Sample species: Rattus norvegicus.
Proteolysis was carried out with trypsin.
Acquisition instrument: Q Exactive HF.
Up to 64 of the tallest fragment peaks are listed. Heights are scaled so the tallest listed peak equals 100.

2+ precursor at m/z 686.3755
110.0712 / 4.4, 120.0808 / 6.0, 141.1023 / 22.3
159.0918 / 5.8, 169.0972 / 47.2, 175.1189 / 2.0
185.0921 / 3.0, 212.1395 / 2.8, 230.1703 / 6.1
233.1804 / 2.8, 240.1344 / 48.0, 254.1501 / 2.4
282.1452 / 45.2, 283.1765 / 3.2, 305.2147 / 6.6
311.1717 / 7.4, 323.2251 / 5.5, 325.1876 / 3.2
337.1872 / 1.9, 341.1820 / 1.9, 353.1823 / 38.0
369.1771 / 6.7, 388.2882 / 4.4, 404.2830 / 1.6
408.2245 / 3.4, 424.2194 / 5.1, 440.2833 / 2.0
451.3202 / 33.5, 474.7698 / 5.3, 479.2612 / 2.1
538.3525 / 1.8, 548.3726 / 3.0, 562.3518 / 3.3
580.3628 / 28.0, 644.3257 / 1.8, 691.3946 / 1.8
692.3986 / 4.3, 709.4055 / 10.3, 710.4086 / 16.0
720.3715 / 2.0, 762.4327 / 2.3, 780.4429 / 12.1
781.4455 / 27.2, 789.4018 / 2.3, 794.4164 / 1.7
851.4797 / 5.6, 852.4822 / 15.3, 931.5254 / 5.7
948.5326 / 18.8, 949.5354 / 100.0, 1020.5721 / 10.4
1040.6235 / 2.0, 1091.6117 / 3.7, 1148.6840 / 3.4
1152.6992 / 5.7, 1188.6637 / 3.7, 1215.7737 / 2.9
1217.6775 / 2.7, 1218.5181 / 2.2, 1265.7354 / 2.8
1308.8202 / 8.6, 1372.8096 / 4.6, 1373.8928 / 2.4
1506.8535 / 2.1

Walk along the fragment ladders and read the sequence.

Precursor (2+) at m/z 686.3755: neutral mass 1370.736 Da.

Start at 19.018 (water plus a proton) and follow the y series from the C-terminus:
y1 451.3202: +432.3024 = K(+304.21)
y2 580.3628: +129.0426 = E
y3 709.4055: +129.0427 = E
y4 780.4429: +71.0374 = A
y5 851.4797: +71.0368 = A
y6 948.5326: +97.0529 = P
Mass difference, last y ion to MH+: 423.21 = residues left unassigned

The b series is read from the N-terminus and starts from a proton (1.007):
b2 185.0921: +184.0848 = a gap consistent with P + S
b3 282.1452: +97.0531 = P
b4 353.1823: +71.0371 = A
b5 424.2194: +71.0371 = A

These singly charged ions give only part of the sequence: [184.0848]PAAPAAEEK[TMTpro].

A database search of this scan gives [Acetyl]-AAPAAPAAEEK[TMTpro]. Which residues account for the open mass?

The gap of 184.0848 is [Acetyl]-AA, calculated 184.085.
Whole peptide: calculated 1370.737 Da, measured 1370.736.

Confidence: firm, 99%
Annotated peaks:
- b2, 185.09
- internal APA, 240.13
- a3, 254.15
- b3, 282.15
- whole tag, 305.21
- internal APAA, 311.17
- a4, 325.19
- internal PAAP, 337.19
- b4, 353.18
- internal PAAE, 369.18
- internal PAAPA, 408.22
- b5, 424.22
- y1, 451.32
- y6²⁺, 474.77
- internal PAAPAA, 479.26
- y2-H2O, 562.35
- y2, 580.36
- y3-H2O, 691.39
- y3, 709.41
- y4-H2O, 762.43
- y4, 780.44
- y5, 851.48
- y6, 948.53